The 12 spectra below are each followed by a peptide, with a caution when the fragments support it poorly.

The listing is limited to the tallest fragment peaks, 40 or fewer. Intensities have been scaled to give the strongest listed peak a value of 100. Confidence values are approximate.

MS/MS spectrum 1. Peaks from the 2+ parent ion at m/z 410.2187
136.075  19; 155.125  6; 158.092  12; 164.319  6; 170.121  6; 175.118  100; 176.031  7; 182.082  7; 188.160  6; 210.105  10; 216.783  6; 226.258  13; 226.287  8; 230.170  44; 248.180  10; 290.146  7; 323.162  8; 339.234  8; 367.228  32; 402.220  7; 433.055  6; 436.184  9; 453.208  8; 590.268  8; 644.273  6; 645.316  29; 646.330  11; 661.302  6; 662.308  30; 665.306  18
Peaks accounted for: none
Peptide: unassigned
Precursor neutral mass: 818.423 Da

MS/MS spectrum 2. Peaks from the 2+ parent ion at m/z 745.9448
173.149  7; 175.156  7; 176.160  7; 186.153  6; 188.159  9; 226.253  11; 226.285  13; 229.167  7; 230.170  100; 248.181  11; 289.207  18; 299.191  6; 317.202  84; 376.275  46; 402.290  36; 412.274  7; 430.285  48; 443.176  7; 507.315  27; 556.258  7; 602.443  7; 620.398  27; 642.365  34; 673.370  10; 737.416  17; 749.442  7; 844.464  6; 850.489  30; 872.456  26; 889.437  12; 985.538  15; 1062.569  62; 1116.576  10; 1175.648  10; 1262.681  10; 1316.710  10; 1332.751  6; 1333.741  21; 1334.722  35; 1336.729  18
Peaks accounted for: [(376.275, "y1+"), (602.443, "y3+"), (889.437, "b6+"), (230.170, "intact tag")]
Peptide: (tmt)-NVTSEEILK(tmt)
Posterior probability: 30%
Precursor neutral mass: 1489.875 Da

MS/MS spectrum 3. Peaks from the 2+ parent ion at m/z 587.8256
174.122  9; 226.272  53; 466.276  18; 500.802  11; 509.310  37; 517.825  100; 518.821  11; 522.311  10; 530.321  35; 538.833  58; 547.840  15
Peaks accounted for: none
Peptide: unidentified
Precursor neutral mass: 1173.637 Da

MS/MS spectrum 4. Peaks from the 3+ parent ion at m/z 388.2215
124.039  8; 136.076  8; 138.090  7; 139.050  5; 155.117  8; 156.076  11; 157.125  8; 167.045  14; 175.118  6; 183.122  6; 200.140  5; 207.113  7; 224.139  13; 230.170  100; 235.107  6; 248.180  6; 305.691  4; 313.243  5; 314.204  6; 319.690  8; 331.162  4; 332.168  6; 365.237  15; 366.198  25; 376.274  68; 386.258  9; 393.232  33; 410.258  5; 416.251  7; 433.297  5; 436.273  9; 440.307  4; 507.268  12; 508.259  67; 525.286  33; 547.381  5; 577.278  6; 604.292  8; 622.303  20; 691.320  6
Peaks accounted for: none
Peptide: unknown
Precursor neutral mass: 1161.643 Da

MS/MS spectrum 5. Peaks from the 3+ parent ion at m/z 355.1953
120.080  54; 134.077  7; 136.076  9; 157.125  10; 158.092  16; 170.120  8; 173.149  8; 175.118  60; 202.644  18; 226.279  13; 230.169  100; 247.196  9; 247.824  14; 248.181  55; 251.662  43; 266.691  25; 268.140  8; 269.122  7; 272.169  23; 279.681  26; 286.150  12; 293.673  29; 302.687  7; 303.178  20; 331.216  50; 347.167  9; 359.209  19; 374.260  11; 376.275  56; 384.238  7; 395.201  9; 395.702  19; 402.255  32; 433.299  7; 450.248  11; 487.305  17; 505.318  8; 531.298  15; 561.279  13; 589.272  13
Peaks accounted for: none
Peptide: no peptide assigned
Precursor neutral mass: 1062.564 Da

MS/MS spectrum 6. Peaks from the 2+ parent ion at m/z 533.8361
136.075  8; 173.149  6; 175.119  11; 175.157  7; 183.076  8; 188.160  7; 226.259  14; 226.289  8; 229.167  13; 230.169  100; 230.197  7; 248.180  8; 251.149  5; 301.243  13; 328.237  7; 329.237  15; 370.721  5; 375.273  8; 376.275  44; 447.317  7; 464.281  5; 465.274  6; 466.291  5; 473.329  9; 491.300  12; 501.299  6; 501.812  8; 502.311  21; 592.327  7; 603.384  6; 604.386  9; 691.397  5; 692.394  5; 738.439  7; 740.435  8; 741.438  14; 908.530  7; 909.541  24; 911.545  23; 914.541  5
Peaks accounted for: none
Peptide: no reliable match
Precursor neutral mass: 1065.658 Da

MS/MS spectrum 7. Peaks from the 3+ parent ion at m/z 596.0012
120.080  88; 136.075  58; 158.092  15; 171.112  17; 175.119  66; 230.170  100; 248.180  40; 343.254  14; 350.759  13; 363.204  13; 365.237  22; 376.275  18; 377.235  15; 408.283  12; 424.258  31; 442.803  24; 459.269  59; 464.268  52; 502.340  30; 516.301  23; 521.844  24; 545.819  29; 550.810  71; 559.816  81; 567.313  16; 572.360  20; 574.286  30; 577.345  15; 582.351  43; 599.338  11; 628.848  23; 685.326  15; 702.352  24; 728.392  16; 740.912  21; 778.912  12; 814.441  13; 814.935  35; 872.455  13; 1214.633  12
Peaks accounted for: none
Peptide: no peptide assigned
Precursor neutral mass: 1784.982 Da

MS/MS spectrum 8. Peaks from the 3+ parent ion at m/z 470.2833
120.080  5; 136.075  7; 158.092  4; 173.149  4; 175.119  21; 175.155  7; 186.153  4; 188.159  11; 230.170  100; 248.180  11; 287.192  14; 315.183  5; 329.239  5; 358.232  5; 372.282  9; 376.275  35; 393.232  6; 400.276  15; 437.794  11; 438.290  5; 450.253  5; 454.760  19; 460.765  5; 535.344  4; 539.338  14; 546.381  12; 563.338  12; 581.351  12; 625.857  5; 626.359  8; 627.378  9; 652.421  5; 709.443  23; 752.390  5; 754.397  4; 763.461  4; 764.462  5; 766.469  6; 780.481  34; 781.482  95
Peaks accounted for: none
Peptide: unknown
Precursor neutral mass: 1407.828 Da

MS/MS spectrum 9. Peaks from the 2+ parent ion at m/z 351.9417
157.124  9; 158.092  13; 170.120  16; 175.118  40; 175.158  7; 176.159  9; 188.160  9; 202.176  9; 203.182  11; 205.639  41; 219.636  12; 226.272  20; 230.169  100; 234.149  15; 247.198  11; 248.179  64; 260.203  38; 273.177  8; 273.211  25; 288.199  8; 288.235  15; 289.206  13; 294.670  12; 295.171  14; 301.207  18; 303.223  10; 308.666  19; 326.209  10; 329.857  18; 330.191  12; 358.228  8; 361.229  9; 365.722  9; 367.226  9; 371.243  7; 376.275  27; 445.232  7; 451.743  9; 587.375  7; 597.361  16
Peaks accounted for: none
Peptide: unassigned
Precursor neutral mass: 701.869 Da

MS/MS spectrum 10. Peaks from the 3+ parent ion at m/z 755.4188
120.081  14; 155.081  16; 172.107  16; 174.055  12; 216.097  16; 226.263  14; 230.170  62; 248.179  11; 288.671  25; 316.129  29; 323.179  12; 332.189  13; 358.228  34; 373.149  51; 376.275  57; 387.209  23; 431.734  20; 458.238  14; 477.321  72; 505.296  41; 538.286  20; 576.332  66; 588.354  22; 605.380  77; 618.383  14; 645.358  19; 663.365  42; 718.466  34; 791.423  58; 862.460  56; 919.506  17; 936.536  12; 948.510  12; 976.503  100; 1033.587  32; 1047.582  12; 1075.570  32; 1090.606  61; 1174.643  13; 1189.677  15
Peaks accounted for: none
Peptide: no peptide assigned
Precursor neutral mass: 2263.235 Da

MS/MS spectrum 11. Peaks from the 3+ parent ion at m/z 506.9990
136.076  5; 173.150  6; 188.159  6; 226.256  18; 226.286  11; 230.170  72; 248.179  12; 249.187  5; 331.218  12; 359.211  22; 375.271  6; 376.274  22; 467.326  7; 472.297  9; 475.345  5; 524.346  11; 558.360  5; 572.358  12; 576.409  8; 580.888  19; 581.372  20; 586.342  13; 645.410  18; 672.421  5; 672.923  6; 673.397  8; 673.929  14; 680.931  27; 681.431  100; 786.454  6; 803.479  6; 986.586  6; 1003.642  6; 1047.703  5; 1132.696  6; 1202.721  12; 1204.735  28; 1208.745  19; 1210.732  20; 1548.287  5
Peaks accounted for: [(376.274, "y1+"), (467.326, "y4++"), (524.346, "y5++"), (580.888, "y6++"), (359.211, "b1+"), (472.297, "b2+"), (586.342, "b3+"), (786.454, "b5+"), (572.358, "b6++"), (331.218, "a1+"), (672.421, "internal-NSLK(tmt)"), (230.170, "intact tag")]
Peptide: (tmt)-ELNSLK(tmt)K(tmt)
Posterior probability: 85%
Bond coverage: 5 of 6; Precursor neutral mass: 1517.975 Da

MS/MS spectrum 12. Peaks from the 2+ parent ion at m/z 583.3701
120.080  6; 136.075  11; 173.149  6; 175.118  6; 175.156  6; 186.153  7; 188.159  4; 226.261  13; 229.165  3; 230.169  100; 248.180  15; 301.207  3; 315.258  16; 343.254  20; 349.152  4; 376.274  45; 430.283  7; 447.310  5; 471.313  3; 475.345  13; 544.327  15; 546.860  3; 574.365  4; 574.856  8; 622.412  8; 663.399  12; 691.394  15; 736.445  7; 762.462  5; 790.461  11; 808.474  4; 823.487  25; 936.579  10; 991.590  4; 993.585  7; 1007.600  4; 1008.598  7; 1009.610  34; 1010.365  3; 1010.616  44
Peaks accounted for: none
Peptide: not identified
Precursor neutral mass: 1164.726 Da

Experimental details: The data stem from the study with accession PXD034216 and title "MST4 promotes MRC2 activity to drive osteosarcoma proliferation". The sample was obtained from Homo sapiens. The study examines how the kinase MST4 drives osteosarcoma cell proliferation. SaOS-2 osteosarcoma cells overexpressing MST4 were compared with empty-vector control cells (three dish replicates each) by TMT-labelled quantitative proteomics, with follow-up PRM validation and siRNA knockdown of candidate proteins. Experimental condition: strain: SaOS-2; material: osteosarcoma cells; tmt mix: MST4 overexpression and empty vector control, three replicates each. Enzymatic digestion was performed using trypsin. The instrument in this experiment was Orbitrap Fusion; ions were fragmented by HCD.